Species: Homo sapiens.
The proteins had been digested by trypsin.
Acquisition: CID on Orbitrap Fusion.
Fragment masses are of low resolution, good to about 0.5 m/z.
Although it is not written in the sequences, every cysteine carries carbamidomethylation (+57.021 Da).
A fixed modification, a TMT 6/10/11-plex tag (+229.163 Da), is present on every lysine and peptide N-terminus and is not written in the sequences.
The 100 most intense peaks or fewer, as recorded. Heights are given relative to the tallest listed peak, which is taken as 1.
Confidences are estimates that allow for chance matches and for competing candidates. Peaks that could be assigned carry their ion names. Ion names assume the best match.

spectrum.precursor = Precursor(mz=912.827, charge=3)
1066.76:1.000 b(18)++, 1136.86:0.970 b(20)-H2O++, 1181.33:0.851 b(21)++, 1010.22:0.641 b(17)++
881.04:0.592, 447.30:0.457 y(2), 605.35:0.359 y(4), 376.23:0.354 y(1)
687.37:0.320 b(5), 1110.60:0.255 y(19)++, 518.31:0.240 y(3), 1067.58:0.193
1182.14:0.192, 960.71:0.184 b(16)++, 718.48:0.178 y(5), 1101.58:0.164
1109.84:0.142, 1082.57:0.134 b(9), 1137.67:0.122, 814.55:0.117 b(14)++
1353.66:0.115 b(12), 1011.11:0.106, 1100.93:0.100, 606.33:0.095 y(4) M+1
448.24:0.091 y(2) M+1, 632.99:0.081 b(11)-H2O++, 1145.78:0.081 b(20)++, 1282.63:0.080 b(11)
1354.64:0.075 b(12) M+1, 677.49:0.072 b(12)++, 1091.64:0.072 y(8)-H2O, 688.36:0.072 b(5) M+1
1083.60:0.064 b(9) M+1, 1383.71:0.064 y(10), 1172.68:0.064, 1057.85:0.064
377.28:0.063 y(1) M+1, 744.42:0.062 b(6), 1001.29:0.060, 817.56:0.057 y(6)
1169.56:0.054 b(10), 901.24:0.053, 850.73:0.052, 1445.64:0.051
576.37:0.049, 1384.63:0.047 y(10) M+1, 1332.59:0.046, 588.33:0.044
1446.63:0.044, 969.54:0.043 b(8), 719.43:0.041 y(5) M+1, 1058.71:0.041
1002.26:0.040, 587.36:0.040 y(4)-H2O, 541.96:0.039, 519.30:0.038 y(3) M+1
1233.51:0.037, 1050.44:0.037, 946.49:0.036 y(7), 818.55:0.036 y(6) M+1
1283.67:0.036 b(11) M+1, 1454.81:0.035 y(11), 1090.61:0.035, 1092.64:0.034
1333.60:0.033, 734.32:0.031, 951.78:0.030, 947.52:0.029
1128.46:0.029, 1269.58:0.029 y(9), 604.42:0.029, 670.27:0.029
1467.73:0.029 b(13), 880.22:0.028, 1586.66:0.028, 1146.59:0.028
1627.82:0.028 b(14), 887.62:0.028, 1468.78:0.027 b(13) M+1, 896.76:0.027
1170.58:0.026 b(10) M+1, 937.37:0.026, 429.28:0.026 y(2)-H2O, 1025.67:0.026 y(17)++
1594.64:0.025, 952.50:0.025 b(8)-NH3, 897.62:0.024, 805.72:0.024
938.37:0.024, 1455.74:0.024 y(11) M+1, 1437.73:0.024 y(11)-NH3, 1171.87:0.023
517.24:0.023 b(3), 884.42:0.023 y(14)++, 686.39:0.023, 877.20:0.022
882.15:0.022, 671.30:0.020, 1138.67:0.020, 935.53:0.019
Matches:
1. ATDAVGPQLSLANCYEVLSAAK	99%
Mods: only the fixed ones
Monoisotopic mass: 2735.4570 Da
Explained intensity: 72%
Protein: Kelch repeat and BTB domain-containing protein 11 (KBTBD11, O94819)
Location: 223-244
Precursor neutral mass: 2735.459 Da
Order taken from the database: A1-D3, A4-V5, P7-Q8